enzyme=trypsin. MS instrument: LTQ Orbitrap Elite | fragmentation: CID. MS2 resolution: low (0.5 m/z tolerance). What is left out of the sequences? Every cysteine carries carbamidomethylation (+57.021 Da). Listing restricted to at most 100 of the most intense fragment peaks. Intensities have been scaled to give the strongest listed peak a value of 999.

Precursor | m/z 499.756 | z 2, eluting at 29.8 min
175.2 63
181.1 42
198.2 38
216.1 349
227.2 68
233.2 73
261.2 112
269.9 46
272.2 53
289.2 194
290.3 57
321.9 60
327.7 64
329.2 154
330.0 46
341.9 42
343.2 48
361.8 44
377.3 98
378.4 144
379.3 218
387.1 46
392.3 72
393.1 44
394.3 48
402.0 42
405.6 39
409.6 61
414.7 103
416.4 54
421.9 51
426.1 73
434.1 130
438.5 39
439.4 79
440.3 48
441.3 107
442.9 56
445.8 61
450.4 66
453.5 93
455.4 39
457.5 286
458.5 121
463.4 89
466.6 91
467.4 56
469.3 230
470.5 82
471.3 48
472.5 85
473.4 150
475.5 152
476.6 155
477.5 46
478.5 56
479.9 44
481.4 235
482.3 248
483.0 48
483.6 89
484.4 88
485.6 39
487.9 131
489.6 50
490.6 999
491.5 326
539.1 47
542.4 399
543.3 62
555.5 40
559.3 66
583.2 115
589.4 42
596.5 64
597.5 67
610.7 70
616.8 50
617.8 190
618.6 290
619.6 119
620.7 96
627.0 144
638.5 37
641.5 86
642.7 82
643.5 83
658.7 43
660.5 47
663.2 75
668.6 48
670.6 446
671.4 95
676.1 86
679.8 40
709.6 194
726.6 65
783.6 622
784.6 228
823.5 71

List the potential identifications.
SQLQYFGR
Chance of being right: 95%
Other possibilities: -

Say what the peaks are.
175.2: y1
379.3: y3
542.4: y4
670.6: y5
783.6: y6
216.1: b2
329.2: b3
457.5: b4
198.2: b2-18
439.4: b4-18
490.6: precursor-18^2+
458.5: b4 13C
543.3: y4 13C
671.4: y5 13C
784.6: y6 13C

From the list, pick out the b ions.
b2, b3 and b4.

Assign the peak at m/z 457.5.
m/z 457.5 is b4: the first 4 residues (SQLQ), charge 1+.

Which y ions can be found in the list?
y1, y3, y4, y5 and y6.